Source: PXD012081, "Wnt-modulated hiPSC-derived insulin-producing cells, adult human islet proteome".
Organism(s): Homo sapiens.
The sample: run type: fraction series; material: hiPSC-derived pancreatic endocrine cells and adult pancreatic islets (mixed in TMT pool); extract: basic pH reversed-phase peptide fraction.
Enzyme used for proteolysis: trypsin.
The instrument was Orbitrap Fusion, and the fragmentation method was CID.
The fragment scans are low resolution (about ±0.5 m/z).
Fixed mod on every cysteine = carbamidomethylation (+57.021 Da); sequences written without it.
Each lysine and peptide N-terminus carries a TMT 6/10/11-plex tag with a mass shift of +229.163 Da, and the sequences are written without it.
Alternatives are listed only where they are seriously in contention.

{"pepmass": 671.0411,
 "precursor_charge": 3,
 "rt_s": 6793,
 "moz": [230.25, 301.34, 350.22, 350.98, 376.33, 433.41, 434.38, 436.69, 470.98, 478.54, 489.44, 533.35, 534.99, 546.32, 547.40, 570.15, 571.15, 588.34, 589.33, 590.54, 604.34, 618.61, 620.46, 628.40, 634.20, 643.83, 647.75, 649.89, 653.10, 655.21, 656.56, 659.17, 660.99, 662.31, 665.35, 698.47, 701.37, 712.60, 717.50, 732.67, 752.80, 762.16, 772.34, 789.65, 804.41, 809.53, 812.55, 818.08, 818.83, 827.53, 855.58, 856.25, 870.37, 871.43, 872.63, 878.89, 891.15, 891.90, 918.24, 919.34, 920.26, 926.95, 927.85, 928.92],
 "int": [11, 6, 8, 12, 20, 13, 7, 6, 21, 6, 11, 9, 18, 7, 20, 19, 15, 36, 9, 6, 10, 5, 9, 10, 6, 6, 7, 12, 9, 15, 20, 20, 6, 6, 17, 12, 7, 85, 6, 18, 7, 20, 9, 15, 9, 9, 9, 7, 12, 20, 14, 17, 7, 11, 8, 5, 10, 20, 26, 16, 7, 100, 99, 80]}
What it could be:
#1 ASAELALGENSEVLK, carrying a sodium ion in place of a proton (+21.982 Da) at an undetermined site: high
Taxon: Homo sapiens
Observed mass: 2010.101 Da
Fragment assignments: {"y11++ or b12++": 712.60, "y3 or b4": 588.34, "b13++": 762.16, "b9++": 547.40, "y1": 376.33, "y14++": 856.25, "precursor-H2O+++": 665.35, "y2": 489.44, "b10++": 604.34, "y5": 804.41, "b14-H2O++": 809.53, "y13++": 812.55, "y9++": 620.46, "b6": 772.34, "b5": 701.37, "y4": 717.50, "b1": 301.34}